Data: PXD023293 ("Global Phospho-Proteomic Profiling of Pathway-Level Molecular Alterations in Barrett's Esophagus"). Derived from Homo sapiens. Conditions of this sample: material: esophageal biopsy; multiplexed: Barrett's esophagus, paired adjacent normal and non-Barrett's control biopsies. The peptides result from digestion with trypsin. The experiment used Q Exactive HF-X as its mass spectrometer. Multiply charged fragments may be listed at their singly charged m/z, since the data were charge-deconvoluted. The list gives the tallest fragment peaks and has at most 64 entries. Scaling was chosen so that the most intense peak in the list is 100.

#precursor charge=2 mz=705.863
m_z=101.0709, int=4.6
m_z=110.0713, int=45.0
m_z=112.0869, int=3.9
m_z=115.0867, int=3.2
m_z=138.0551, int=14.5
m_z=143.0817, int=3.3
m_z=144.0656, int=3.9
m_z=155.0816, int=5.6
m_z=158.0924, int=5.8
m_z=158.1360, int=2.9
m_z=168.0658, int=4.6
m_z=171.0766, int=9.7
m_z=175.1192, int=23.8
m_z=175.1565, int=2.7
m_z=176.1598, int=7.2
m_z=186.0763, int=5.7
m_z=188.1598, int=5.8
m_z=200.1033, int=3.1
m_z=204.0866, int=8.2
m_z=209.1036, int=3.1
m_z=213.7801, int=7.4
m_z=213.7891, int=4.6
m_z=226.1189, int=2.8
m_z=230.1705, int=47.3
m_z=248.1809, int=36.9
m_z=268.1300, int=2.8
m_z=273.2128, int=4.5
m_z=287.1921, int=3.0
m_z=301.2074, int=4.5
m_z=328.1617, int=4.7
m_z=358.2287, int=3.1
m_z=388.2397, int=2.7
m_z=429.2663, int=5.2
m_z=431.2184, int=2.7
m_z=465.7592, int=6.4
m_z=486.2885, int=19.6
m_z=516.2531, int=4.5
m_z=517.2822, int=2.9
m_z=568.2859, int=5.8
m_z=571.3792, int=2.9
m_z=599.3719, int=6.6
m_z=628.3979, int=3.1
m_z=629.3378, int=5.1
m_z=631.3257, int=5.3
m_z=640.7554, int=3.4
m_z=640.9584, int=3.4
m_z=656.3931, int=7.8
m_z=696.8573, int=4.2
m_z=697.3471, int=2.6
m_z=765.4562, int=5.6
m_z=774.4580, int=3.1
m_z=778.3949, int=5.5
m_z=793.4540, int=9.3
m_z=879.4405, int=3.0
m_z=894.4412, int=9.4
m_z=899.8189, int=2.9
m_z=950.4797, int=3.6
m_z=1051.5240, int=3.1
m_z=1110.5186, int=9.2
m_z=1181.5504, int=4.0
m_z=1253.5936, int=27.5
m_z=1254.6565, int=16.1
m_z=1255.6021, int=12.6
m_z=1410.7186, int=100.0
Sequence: (+229.16)-ASEGGFTATGQR (99%)
Modifications: a TMT 6/10/11-plex tag on the N-terminus
Theoretical neutral mass: 1409.7102 Da
Bond coverage: 9 of 11
Peptide ends: one end was not made by the enzyme
Residues the ladder does not order: G10-Q11
Labelled peaks:
| m/z | ion |
|---|---|
| 101.0709 | immonium Q |
| 112.0869 | immonium R-17 |
| 158.0924 | y1-17 |
| 175.1192 | y1 |
| 230.1705 | whole tag |
| 273.2128 | a1 |
| 301.2074 | b1 |
| 388.2397 | b2 |
| 517.2822 | b3 |
| 631.3257 | b5 |
| 696.8573 | precursor-18^2+ |
| 697.3471 | precursor-17^2+ |
| 778.3949 | b6 |
| 879.4405 | b7 |
| 894.4412 | y9 |
| 950.4797 | b8 |
| 1051.5240 | b9 |
| 1110.5186 | y11 |
| 1410.7186 | precursor |